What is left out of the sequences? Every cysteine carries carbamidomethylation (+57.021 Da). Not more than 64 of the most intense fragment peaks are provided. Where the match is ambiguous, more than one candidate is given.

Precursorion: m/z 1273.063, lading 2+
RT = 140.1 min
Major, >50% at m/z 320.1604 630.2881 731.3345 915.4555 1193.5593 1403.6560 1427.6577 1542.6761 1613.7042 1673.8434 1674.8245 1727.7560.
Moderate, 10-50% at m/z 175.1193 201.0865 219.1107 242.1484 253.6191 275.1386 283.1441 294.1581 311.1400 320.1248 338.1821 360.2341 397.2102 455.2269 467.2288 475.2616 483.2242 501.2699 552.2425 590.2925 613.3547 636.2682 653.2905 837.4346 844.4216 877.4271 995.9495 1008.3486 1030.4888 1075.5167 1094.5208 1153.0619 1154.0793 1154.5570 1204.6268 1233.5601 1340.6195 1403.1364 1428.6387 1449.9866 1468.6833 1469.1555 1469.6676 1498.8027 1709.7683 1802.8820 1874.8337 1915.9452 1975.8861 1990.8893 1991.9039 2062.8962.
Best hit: TAFYSTFNADSFYDALTYEYR - 0.99
Chemical formula: C119H157N25O38; Calculated mass: 2544.1121 Da; Bonds covered: 18 of 20; Protein: Uncharacterized protein (NEMVEDRAFT_v1g175175, A7SWZ6); Precursor neutral mass: 2544.111 Da
Annotation: {"y1": 175.1193, "FY-CO internal": 283.1441, "FY internal": 311.1400, "b3": 320.1604, "y2": 338.1821, "a4": 455.2269, "y3": 467.2288, "b4": 483.2242, "b5-H2O": 552.2425, "y4": 630.2881, "b6-H2O": 653.2905, "y5": 731.3345, "y6": 844.4216, "y7": 915.4555, "y8": 1030.4888, "y9": 1193.5593, "y10": 1340.6195, "y11": 1427.6577, "y12": 1542.6761, "y13": 1613.7042, "y14-H2O": 1709.7683, "y14": 1727.7560, "y15": 1874.8337, "y16": 1975.8861, "y17": 2062.8962}

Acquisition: Sample organism: Nematostella vectensis. Protease for the digest: trypsin. MS2 spectra: HCD, acquired on Q Exactive.